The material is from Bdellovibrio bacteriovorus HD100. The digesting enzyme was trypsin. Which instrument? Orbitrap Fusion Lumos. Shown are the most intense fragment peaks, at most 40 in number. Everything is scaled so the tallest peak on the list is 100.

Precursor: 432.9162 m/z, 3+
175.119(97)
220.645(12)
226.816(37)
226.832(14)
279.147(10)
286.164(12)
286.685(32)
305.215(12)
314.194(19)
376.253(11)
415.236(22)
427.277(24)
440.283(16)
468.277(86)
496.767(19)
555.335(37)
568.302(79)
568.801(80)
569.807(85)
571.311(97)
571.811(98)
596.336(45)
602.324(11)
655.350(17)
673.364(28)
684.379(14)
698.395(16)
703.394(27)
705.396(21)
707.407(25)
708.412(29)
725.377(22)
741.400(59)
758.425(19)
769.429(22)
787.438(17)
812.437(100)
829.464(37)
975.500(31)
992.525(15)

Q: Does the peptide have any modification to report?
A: Yes, it is modified: a TMTpro tag on the N-terminus.

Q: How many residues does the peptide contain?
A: The peptide is 8 residues long.

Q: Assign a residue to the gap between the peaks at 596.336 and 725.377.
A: A difference of 129.041 is observed; it matches glutamate (E), residue mass 129.043.

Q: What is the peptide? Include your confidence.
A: [TMTpro]-YAGEQIRR (99%)

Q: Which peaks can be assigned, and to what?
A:
* 175.119 = y1
* 286.685 = y4^2+
* 305.215 = cleaved tag
* 314.194 = y2-NH3
* 415.236 = y7^2+
* 427.277 = y3-NH3
* 440.283 = a1
* 468.277 = b1
* 555.335 = y4-NH3
* 596.336 = b3
* 684.379 = y5-NH3
* 725.377 = b4
* 741.400 = y6-NH3
* 758.425 = y6
* 812.437 = y7-NH3
* 829.464 = y7

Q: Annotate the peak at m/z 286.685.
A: That's y4^2+ at m/z 286.685, in other words the last 4 residues (QIRR), charge 2+.

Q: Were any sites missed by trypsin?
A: The peptide has 1, after R7.

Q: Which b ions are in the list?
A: b1, b3 and b4.